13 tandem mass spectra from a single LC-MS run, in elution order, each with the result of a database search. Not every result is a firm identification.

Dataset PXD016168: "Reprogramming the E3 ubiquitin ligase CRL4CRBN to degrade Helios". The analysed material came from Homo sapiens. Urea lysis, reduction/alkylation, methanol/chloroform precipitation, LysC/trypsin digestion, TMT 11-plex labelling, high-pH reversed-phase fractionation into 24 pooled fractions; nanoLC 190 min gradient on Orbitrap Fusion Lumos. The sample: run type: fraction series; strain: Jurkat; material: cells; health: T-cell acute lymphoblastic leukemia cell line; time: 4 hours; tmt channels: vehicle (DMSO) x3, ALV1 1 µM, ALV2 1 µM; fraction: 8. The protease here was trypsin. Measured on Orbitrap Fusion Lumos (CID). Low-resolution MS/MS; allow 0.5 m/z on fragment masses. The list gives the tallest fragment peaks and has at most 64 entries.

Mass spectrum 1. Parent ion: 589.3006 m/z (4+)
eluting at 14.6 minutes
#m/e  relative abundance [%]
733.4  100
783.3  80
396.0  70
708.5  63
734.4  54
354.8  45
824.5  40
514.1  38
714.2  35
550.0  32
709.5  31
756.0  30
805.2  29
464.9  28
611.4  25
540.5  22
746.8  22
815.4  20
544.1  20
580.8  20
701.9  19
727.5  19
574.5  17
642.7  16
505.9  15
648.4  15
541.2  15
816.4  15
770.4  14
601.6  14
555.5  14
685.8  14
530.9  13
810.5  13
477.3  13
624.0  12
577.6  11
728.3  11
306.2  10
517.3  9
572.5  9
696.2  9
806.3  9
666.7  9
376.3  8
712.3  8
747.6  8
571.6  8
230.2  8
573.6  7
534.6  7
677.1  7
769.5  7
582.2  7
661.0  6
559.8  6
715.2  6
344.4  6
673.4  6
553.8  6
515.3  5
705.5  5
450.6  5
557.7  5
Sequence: [TMT6plex]-NQDTQHGVANGASHPPPLER
Chance of being right: 70%
Neutral mass: 2353.173 Da
Assigned peaks: y5++ at 306.2, b1 at 344.4, b6++ at 477.3, b7++ at 505.9, y10++ at 530.9, b14+++ at 550.0, b8++ at 555.5, y5 at 611.4, y6 at 708.5, y6 M+1 at 709.5

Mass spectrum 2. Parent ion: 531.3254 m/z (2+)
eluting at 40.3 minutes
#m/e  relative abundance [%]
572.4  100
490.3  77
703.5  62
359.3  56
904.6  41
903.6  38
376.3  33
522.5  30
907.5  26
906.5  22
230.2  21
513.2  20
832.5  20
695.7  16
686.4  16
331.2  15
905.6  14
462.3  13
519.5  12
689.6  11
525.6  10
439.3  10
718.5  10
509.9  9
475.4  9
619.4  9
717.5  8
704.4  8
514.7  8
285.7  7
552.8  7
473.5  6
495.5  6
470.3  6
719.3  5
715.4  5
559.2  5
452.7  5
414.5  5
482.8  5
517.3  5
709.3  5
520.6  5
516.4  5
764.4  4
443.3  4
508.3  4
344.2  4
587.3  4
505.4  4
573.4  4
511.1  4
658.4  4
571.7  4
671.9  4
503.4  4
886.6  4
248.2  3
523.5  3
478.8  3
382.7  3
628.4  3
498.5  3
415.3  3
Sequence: no reliable match
Neutral mass: 1060.636 Da

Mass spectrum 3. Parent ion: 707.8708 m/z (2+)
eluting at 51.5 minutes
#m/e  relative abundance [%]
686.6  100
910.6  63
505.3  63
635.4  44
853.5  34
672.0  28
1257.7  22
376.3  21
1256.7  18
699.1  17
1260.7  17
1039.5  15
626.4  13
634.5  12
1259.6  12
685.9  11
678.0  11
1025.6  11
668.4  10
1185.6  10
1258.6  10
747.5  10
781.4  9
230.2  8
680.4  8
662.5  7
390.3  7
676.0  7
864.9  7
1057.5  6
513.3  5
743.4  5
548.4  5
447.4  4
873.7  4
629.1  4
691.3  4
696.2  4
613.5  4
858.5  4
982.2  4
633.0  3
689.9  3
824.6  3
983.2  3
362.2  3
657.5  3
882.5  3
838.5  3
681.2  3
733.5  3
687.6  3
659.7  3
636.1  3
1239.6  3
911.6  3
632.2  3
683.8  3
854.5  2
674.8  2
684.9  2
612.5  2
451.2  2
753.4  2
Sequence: [TMT6plex]-C[Carbamidomethyl]DYLEEK[TMT6plex]
Chance of being right: 75%
Neutral mass: 1413.727 Da
Assigned peaks: a1 at 362.2, y1 at 376.3, b1 at 390.3, b2 or y2 at 505.3, y6++ at 513.3, y3 at 634.5, b3 at 668.4, precursor-H2O++ at 699.1, y4 at 747.5, b4 at 781.4, a5 at 882.5, y5 at 910.6, y5 M+1 at 911.6, y6 at 1025.6, b6 at 1039.5

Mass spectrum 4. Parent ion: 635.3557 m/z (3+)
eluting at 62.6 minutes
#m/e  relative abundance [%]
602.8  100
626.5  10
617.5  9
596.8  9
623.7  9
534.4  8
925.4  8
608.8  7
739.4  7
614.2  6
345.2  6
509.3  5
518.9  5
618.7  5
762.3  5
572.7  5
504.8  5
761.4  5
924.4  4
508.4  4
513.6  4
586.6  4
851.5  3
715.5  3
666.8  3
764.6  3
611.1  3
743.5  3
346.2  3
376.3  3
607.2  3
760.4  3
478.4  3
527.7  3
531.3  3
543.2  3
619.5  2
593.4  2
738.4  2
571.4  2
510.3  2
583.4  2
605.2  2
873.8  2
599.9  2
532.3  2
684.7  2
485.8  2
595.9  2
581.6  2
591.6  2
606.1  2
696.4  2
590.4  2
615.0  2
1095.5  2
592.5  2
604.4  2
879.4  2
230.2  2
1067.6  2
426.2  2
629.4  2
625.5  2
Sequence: unidentified
Neutral mass: 1903.045 Da

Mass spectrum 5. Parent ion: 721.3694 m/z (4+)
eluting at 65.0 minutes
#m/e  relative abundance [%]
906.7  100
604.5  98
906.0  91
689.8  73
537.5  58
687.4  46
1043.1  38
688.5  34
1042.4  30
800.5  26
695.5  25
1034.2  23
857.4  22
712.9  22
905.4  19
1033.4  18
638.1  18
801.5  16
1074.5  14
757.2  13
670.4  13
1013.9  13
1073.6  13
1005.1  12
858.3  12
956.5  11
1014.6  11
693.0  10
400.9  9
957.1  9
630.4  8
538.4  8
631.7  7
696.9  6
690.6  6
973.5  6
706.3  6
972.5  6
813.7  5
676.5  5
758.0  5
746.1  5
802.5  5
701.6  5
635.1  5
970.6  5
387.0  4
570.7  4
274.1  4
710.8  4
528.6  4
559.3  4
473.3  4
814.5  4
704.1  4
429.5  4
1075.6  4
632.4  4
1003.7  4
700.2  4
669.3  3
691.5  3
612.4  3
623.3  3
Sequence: unassigned
Neutral mass: 2881.448 Da

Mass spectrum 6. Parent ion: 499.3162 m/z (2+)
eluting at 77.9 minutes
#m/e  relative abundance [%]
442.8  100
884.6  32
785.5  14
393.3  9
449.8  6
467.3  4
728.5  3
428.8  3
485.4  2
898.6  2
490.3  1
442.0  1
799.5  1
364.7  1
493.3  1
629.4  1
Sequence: no reliable match
Neutral mass: 996.618 Da

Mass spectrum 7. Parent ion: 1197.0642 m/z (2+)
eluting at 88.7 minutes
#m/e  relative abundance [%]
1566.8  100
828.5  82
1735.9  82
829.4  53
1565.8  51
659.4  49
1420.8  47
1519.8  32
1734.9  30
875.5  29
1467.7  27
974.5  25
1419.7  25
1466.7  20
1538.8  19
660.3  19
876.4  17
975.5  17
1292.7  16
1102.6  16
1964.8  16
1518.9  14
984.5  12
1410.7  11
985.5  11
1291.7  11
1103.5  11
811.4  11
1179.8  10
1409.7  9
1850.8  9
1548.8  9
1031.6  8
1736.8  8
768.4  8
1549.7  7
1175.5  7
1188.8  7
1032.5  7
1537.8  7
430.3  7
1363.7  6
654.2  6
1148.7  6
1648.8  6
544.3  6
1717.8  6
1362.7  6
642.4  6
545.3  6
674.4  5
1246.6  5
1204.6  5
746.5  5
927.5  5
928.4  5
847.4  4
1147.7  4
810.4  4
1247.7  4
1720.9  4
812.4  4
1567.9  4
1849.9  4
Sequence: no confident match
Neutral mass: 2392.114 Da

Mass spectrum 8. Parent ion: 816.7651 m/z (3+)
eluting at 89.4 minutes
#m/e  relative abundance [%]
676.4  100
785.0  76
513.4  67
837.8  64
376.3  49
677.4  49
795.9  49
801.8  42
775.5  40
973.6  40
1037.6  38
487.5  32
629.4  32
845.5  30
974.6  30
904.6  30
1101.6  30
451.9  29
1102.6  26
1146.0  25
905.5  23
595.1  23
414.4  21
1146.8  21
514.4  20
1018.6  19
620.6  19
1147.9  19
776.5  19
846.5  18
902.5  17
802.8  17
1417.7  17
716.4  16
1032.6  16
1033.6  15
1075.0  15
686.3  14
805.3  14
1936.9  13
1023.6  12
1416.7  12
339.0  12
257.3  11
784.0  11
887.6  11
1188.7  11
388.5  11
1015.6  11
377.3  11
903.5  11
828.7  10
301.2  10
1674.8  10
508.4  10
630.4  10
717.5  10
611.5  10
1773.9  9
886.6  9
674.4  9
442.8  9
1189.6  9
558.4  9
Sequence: unassigned
Neutral mass: 2447.273 Da

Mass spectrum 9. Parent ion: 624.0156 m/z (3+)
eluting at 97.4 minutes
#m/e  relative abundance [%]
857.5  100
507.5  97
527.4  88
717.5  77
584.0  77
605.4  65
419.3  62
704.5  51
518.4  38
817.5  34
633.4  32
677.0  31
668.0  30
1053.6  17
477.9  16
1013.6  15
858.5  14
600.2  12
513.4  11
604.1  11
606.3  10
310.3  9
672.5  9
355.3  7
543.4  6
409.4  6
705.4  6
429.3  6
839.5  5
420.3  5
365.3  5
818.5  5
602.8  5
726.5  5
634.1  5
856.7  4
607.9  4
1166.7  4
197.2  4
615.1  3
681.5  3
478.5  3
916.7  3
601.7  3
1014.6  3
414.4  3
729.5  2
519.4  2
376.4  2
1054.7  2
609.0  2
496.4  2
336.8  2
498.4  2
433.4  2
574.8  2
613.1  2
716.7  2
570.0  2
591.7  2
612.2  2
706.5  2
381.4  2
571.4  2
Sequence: [TMT6plex]-AIEEGQPVLVSVPM[Oxidation]R
Chance of being right: 99%
Neutral mass: 1869.025 Da
Assigned peaks: y7++ at 409.4, b2 at 414.4, y3 at 419.3, y3 M+1 at 420.3, b7++ at 477.9, y9++ at 507.5, y4 at 518.4, y4 M+1 at 519.4, b8++ at 527.4, b3 at 543.4, b9++ at 584.0, y11++ at 600.2, y5 at 605.4, y5 M+1 at 606.3, b10++ at 633.4, b11-H2O++ at 668.0, b4 at 672.5, b11++ at 677.0, y6 at 704.5, y6 M+1 at 705.4, b12-H2O++ at 717.5, b12++ at 726.5, b5 at 729.5, y7 at 817.5, y7 M+1 at 818.5, b6 at 857.5, b6 M+1 at 858.5, y8 at 916.7, y9 at 1013.6, y9 M+1 at 1014.6, b8 at 1053.6, b8 M+1 at 1054.7, b9 at 1166.7

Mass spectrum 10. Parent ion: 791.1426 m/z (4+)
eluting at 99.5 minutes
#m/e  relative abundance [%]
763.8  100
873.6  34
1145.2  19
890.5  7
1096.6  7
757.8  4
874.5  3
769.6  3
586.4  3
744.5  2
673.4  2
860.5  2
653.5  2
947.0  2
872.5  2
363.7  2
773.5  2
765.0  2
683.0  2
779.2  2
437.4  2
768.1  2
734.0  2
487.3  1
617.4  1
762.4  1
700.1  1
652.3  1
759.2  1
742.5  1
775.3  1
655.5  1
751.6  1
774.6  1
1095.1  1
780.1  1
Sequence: [TMT6plex]-VSAVSAEPPTTLPGTHPGLSETTNPM[Oxidation]GHM
Chance of being right: 55%
Other possibilities: [TMT6plex]-VSAVSAEPPTTLPGTHPGLSETTNPMGHM[Oxidation], probability 35%
The peaks do not settle the modification site.
Neutral mass: 3160.541 Da
Assigned peaks, assuming the first: b4 at 586.4, b5 at 673.4, b6 at 744.5, y22+++ at 763.8, b7 at 873.6, b7 M+1 at 874.5, y17++ at 890.5, y18++ at 947.0, y21++ at 1096.6, y22++ at 1145.2

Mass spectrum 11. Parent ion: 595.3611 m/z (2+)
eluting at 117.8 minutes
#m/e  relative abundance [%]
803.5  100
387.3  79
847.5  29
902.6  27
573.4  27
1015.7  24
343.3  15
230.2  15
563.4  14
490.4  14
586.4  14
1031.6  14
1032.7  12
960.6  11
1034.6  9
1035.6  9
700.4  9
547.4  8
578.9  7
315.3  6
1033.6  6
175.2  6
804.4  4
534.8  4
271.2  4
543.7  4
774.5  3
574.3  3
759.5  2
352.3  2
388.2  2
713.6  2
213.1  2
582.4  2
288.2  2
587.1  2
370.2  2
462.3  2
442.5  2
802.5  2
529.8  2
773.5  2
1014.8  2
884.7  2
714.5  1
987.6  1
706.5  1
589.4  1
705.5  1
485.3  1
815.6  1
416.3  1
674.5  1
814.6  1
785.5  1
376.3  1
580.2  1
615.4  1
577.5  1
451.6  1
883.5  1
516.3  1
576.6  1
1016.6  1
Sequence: [TMT6plex]-LFTPDVIR
Chance of being right: 80%
Neutral mass: 1188.708 Da
Assigned peaks: y1 at 175.2, y2-NH3 at 271.2, a1 at 315.3, b1 at 343.3, y3 at 387.3, y3 M+1 at 388.2, b2 at 490.4, a3 at 563.4, b3-H2O at 573.4, b3-H2O M+1 at 574.3, precursor-H2O++ at 586.4, y6 at 700.4, b5 at 803.5, b5 M+1 at 804.4, y7 at 847.5, b6 at 902.6, b7 at 1015.7, b7 M+1 at 1016.6

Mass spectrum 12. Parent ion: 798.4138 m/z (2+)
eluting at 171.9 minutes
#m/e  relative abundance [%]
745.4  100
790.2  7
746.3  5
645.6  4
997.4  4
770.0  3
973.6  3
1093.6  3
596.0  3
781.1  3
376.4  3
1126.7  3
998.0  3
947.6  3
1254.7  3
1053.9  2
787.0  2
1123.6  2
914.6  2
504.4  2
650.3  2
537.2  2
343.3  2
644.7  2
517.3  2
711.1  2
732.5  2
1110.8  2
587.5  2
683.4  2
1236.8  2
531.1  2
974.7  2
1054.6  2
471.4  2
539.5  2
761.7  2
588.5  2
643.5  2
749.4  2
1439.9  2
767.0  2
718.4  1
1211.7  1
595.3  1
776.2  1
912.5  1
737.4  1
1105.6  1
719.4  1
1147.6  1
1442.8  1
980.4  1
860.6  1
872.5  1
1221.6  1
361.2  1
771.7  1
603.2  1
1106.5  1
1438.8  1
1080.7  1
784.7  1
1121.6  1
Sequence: no confident match
Neutral mass: 1594.813 Da

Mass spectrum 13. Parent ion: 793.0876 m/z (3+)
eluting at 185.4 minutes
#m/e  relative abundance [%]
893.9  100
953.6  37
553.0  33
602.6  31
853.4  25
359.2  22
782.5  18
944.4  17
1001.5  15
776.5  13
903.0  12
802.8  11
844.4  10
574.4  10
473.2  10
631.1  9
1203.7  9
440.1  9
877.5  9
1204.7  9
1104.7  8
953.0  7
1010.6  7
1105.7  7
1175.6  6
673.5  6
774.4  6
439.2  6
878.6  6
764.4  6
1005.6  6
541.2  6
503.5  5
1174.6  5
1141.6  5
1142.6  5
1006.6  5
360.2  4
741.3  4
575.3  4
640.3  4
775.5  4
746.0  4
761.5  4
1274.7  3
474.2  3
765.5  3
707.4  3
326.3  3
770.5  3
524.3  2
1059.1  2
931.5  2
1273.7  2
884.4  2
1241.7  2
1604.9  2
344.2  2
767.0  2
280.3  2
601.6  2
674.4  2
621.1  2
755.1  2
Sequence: none found
Neutral mass: 2376.241 Da